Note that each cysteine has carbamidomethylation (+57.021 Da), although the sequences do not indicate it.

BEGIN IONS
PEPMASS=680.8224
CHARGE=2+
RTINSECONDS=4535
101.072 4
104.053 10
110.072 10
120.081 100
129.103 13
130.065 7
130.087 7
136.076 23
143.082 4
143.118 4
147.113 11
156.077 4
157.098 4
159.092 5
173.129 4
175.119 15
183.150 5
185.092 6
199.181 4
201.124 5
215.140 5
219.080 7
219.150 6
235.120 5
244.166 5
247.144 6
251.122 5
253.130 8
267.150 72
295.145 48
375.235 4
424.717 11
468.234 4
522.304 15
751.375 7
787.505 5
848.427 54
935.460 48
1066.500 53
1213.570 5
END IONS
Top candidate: FFMSPNDFVTR (99%)
Modified residues: none; Molecular formula: C63H89N15O17S; Precursor mass error: +1.5 ppm; Backbone bonds with an ion: 8 of 10; Source protein: Electrogenic aspartate/glutamate antiporter SLC25A13, mitochondrial (SLC25A13, Q9UJS0); Order not shown by the fragments: N6-D7, V9-T10
Fragment matches:
imm M	104.053
imm F	120.081
internal-SP-CO	157.098
internal-VT-CO	173.129
y1	175.119
internal-SP	185.092
internal-VT	201.124
internal-MS	219.080
internal-FV-CO	219.150
internal-FV	247.144
a2	267.150
b2	295.145
y3	375.235
y7^2+	424.717
y8^2+	468.234
y4	522.304
y6	751.375
y7	848.427
y8	935.460
y9	1066.500
y10	1213.570

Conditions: The sample derives from Homo sapiens. Experimental condition: material: kidney tissue; method: LC-MS/MS, Q Exactive HF. Fragmentation: HCD.